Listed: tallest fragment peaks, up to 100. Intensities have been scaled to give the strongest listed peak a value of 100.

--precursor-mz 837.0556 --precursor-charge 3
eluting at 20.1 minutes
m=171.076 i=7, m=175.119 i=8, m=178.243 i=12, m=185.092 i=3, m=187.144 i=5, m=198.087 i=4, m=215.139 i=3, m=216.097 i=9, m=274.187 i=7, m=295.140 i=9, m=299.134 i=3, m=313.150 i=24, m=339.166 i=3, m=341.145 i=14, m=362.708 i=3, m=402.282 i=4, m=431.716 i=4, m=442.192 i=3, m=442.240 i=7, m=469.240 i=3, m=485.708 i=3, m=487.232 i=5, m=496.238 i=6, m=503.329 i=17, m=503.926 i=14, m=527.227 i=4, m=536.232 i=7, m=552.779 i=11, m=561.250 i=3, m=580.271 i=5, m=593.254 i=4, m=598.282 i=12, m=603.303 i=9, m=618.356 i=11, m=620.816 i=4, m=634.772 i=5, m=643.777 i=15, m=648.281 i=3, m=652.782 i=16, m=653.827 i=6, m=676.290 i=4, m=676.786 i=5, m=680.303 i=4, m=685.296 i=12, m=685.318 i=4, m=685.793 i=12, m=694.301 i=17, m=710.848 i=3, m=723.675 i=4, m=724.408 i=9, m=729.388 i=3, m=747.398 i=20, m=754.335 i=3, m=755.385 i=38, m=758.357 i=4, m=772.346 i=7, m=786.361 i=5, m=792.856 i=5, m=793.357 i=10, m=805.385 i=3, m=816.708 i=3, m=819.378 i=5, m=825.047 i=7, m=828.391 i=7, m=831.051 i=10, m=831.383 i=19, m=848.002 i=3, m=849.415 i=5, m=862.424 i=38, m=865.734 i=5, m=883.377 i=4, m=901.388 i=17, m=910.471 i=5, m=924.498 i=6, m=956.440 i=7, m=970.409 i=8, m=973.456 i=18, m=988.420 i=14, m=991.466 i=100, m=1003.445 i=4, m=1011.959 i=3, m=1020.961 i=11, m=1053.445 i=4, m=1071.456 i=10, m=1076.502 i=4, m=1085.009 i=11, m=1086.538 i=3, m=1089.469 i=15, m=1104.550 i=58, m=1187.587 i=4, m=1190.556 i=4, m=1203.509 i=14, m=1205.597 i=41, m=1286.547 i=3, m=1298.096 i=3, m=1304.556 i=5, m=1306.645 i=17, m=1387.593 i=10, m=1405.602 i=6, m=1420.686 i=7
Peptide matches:
* SD[Dehydrated]GVKESSESTNTTIEDEDTKVR (likely)
* S[Dehydrated]DGVKESSESTNTTIEDEDTKVR (long shot)
Same sequence; the site is what is uncertain.
Source protein: Calcium/calmodulin-dependent protein kinase type II subunit alpha (CAMK2A, Q9UQM7) | Protein positions: 324-346 | Organism: Homo sapiens
Ions assigned (first sequence): 175.119 = y1, 187.144 = internal TI-CO, 198.087 = internal TN-H2O, 215.139 = internal TI, 216.097 = internal TN, 274.187 = y2, 313.150 = a4, 341.145 = b4, 402.282 = y3, 431.716 = y7(2+), 442.192 = b9-H2O(2+), 469.240 = b5, 485.708 = b10-H2O(2+), 487.232 = y8-H2O(2+), 496.238 = y8(2+), 503.329 = y4, 536.232 = b11-H2O(2+), 552.779 = y9(2+), 580.271 = b6-H2O, 593.254 = b12-H2O(2+), 598.282 = b6, 603.303 = y10(2+), 618.356 = y5, 643.777 = b13-H2O(2+), 652.782 = b13(2+), 653.827 = y11(2+), 685.318 = b7, 694.301 = b14-H2O(2+), 710.848 = y12(2+), 729.388 = y6-H2O, 747.398 = y6, 754.335 = b8-H2O, 772.346 = b8, 831.051 = precursor-H2O(3+), 831.383 = precursor-NH3(3+), 862.424 = y7, 883.377 = b9-H2O, 901.388 = b9, 956.440 = y17(2+), 970.409 = b10-H2O, 973.456 = y8-H2O, 988.420 = b10, 991.466 = y8, 1011.959 = y18-H2O(2+), 1020.961 = y18(2+), 1071.456 = b11-H2O, 1076.502 = y19-NH3(2+), 1085.009 = y19(2+), 1086.538 = y9-H2O, 1089.469 = b11, 1104.550 = y9, 1187.587 = y10-H2O, 1203.509 = b12, 1205.597 = y10, 1286.547 = b13-H2O, 1304.556 = b13, 1306.645 = y11, 1387.593 = b14-H2O, 1405.602 = b14, 1420.686 = y12

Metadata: The biological source of the sample is Homo sapiens. Sample conditions: material: post mortem brain cortex. Cleavage enzyme: trypsin. Instrument: Orbitrap Fusion Lumos; fragmentation: HCD.